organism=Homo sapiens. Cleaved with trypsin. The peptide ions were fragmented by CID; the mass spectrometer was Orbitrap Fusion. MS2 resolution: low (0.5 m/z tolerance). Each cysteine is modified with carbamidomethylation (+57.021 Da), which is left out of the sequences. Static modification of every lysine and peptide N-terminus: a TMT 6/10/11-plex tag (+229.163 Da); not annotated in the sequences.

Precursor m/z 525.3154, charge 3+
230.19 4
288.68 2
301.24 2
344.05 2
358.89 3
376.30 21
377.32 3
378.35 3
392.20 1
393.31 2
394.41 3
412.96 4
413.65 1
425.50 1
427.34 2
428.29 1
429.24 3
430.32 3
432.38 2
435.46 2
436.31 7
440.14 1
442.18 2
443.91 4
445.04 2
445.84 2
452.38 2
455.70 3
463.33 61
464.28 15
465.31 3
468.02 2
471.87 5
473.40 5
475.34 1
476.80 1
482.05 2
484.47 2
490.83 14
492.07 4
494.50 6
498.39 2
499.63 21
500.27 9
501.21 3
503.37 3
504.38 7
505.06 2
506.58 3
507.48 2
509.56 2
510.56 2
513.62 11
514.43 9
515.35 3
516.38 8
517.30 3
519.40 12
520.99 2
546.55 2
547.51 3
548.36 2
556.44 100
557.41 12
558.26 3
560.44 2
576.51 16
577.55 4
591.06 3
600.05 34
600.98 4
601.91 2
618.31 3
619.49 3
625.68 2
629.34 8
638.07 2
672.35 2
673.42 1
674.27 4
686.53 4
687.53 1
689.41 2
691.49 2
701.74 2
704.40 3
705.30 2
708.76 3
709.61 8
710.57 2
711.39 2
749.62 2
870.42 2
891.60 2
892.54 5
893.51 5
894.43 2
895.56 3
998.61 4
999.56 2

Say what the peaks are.
301.24 [b1+], 376.30 [y1+], 377.32 [y1+ isotope], 429.24 [b2+], 463.33 [y2+], 464.28 [y2+ isotope], 490.83 [b8-H2O++], 499.63 [b8++], 519.40 [parent-H2O+++], 556.44 [b9++], 576.51 [y3+], 577.55 [y3+ isotope], 600.05 [b10++], 629.34 [b4+], 704.40 [y4+], 870.42 [b7+], 998.61 [b8+], 999.56 [b8+ isotope]

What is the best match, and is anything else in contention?
AQVTGPSQISK [0.99]